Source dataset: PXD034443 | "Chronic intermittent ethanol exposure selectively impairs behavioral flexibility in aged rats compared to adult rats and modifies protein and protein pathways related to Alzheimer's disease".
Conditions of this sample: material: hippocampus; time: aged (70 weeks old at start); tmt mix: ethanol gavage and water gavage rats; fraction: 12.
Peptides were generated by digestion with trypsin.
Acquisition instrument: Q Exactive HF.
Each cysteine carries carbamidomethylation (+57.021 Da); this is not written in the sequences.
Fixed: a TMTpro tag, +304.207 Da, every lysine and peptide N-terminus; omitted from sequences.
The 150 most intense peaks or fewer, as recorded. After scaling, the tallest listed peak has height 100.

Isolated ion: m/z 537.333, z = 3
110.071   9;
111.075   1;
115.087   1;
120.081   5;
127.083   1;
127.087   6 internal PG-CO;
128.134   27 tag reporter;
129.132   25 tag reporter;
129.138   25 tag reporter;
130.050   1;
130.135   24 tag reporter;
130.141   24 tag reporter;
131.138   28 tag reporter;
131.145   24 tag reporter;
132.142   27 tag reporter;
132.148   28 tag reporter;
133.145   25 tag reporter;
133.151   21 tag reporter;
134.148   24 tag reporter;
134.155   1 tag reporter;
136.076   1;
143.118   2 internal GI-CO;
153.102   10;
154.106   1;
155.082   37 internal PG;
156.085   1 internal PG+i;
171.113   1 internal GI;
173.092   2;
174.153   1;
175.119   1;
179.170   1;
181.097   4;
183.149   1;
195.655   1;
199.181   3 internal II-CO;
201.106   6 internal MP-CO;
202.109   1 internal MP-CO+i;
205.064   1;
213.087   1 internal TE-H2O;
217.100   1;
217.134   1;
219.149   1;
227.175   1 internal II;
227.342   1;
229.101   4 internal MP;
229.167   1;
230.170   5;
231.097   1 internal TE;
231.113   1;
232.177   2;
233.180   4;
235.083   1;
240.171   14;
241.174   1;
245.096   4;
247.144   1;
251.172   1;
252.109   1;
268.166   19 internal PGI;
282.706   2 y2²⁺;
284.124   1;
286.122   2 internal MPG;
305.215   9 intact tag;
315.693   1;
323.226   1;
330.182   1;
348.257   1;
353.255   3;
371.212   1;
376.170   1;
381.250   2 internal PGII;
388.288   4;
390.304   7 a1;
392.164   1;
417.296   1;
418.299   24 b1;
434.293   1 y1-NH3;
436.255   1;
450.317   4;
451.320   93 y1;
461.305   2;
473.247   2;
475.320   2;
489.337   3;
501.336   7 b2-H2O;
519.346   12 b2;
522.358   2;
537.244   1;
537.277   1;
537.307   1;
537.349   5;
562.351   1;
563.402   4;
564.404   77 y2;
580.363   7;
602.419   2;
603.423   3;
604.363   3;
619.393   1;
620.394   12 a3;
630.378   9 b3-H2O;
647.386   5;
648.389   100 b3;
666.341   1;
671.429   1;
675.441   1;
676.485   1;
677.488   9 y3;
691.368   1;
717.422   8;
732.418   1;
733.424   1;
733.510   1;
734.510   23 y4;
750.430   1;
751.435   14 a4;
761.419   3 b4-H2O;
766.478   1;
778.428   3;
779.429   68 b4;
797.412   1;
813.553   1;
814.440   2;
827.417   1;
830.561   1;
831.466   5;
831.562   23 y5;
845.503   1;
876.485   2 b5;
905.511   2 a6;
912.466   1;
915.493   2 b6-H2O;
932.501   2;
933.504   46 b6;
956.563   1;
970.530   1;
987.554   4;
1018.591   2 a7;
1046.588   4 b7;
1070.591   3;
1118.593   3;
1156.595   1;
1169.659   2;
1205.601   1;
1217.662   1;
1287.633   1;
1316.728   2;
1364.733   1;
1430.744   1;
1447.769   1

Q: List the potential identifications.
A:
1) ITEMPGIIK - 99%